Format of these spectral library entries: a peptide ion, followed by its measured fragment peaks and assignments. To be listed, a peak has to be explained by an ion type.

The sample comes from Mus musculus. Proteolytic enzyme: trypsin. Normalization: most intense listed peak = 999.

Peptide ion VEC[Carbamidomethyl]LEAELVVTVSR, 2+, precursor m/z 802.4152
```text
229.112[82] "b2"
361.215[81] "y3"
389.148[492] "b3"
403.159[166] "internal EC[Carbamidomethyl]L"
462.270[203] "y4"
544.303[119] "y5-NH3"
561.330[758] "y5"
631.272[154] "b5"
660.396[717] "y6"
702.307[182] "b6"
773.480[413] "y7"
831.352[165] "b7"
902.520[281] "y8"
944.436[132] "b8"
973.565[768] "y9"
1043.505[177] "b9"
1084.588[222] "y10-H2O"
1102.599[999] "y10"
1215.683[487] "y11"
1375.722[129] "y12"
```
ID confidence: 99%